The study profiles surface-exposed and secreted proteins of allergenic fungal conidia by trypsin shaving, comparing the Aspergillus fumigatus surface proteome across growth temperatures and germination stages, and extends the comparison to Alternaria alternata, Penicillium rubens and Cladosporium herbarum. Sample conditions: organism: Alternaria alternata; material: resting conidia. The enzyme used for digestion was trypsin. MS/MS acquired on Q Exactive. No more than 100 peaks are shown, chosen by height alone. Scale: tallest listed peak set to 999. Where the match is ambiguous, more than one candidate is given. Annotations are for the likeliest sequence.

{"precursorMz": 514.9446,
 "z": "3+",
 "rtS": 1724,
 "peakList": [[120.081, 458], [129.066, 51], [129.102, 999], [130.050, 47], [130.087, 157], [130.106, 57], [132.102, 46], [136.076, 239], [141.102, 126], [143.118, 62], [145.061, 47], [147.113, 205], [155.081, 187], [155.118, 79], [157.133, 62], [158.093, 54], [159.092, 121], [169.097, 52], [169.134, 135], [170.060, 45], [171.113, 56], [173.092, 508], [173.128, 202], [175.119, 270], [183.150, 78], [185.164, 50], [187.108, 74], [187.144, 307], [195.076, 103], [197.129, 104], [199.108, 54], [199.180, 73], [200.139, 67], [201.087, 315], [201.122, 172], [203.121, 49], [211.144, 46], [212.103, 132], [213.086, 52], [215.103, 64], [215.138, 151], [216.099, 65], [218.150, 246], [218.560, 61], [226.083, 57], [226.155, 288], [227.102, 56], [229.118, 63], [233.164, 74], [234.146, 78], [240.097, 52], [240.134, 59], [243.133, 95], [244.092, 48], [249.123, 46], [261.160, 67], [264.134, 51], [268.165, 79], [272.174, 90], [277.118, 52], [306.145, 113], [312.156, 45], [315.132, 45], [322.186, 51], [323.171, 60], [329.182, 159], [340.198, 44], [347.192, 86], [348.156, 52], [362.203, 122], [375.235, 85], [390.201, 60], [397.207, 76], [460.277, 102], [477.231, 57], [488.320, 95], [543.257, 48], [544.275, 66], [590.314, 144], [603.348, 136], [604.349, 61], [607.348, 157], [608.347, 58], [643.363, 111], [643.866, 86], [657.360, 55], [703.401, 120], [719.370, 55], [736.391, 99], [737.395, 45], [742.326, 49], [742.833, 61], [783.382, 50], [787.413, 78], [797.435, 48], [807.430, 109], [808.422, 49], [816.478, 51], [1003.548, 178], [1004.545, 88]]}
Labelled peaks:
- y1, 147.11
- y2, 218.15
- y3, 347.19
- y4, 460.28
- y5, 607.35
- y9, 1003.55
- b2, 201.09
- b3, 315.13
- b7, 736.39
- b8, 807.43
- y1-H2O, 129.10
- y1-NH3, 130.09
- y2-H2O, 200.14
- y2-NH3, 201.12
- y3-H2O, 329.18
- y5-NH3, 590.31
- b7-NH3, 719.37
- a2, 173.09
- int(PVA), 268.17
- int(NPK), 340.20
- int(AEF), 348.16
- int(EFL), 390.20
- int(PVAE), 397.21
- int(PVAEF), 544.28
- int(PVAEFL), 657.36
- Imm-F, 120.08
- y1-H2O isotope, 130.11
- y5 isotope, 608.35
- b7 isotope, 737.40
- y9 isotope, 1004.55
Sequence: AENPKPVAEFLEAK
ID confidence: 0.99
Alternatives: n/a
Precursor error: +1.9 ppm
Cleavages seen: 10 of 13
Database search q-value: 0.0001
Neutral mass: 1541.812 Da
Specificity: one end was not made by the enzyme